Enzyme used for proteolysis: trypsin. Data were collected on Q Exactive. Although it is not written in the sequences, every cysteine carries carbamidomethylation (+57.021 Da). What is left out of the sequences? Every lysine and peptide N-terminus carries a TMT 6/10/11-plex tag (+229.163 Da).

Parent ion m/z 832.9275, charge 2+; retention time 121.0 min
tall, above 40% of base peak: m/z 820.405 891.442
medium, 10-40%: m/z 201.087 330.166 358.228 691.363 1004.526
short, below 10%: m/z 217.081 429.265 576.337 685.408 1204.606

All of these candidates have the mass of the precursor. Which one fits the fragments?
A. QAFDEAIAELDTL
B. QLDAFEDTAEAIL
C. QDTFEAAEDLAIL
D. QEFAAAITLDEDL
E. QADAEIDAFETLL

Choose A, QAFDEAIAELDTL. A count of matched b and y ions gives 8 for A, 1 for B, 1 for C, 1 for D and 2 for E.

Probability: 99%
What each peak is:
* 358.228 = b1
* 429.265 = b2
* 576.337 = b3
* 691.363 = b4
* 820.405 = b5
* 891.442 = b6
* 1004.526 = b7
* 1204.606 = b9
* 330.166 = y3-H2O
* 201.087 = int(EA)
* 217.081 = int(DT)